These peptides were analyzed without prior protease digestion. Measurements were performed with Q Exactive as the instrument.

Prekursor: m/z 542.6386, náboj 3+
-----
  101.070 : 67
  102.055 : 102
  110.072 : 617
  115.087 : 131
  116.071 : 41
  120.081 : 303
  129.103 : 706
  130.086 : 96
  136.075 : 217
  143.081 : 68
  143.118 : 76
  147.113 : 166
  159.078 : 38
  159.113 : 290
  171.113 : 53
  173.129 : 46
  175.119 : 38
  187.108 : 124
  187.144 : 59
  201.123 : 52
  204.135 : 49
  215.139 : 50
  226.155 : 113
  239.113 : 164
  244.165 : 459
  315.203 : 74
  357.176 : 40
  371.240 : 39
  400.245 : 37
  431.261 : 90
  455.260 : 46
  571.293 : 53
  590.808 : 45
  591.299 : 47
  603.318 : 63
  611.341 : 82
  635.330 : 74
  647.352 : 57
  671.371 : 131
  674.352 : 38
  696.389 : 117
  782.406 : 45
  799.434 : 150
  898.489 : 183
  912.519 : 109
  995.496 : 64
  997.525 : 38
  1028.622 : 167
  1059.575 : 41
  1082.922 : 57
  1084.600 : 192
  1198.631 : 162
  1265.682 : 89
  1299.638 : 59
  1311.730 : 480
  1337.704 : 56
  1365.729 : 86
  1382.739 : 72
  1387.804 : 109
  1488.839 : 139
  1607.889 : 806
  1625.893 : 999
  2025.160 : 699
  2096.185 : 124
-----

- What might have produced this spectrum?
  HTISKFLQENLAPK
Est. probability: 99%

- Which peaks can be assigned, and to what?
  101.070 -> immonium Q | 102.055 -> immonium E | 110.072 -> immonium H | 120.081 -> immonium F | 129.103 -> y1-H2O+ | 130.086 -> y1-NH3+ | 147.113 -> y1+ | 226.155 -> y2-H2O+ | 239.113 -> b2+ | 244.165 -> y2+ | 315.203 -> y3+ | 357.176 -> internal-ENL | 590.808 -> b10-H2O++ | 591.299 -> b10-NH3++ | 647.352 -> b11-H2O++ | 671.371 -> y6+ | 696.389 -> b6-H2O+ | 782.406 -> y7-NH3+ | 799.434 -> y7+ | 912.519 -> y8+ | 1059.575 -> y9+ | 1084.600 -> b9+ | 1198.631 -> b10+ | 1311.730 -> b11+ | 1365.729 -> b12-NH3+ | 1382.739 -> b12+ | 1387.804 -> y12+ | 1488.839 -> y13+ | 1625.893 -> precursor+

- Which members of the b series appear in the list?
  b2, b9, b10, b11 and b12.

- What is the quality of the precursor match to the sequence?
  Theory gives m/z 542.6385; the error is then +0.2 ppm.